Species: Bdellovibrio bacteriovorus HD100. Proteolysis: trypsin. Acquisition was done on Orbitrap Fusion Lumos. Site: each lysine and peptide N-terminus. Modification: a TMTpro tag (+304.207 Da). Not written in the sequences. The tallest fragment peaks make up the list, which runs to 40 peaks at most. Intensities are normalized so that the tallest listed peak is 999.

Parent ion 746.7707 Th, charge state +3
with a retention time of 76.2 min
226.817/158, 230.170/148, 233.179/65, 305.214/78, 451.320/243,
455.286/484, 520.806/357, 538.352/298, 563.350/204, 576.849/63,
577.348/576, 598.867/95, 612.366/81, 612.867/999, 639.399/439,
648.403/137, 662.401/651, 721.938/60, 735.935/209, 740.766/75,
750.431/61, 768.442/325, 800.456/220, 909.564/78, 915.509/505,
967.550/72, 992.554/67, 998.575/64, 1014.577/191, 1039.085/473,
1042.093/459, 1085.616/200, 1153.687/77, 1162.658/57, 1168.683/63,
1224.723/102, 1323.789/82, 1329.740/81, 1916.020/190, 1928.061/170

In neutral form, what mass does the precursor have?
2237.290 Da, the result of (m/z minus 1.00728) times 3.

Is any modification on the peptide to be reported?
The answer is no.

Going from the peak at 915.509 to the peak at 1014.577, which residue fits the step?
The gap amounts to 99.068; the matching residue is valine (V) at residue mass 99.068.

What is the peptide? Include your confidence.
GKDMIAVFETSK
P(correct): 99%

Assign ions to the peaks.
305.214 [intact tag]; 451.320 [y1]; 455.286 [b3(2+)]; 520.806 [b4(2+)]; 538.352 [y2]; 577.348 [b5(2+)]; 612.867 [b6(2+)]; 639.399 [y3]; 662.401 [b7(2+)]; 735.935 [b8(2+)]; 740.766 [p-H2O(3+)]; 750.431 [y4-H2O]; 768.442 [y4]; 800.456 [b9(2+)]; 909.564 [b3]; 915.509 [y5]; 1014.577 [y6]; 1085.616 [y7]; 1153.687 [b5]; 1224.723 [b6]; 1323.789 [b7]; 1329.740 [y9]

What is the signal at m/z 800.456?
The identity of the m/z 800.456 peak is b9(2+): the first 9 residues (GKDMIAVFE), charge 2+.

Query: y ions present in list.
y1, y2, y3, y4, y5, y6, y7 and y9.

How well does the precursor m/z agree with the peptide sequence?
The expected m/z is 746.7710, making the error -0.4 ppm.

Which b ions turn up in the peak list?
b3, b4, b5, b6, b7, b8 and b9.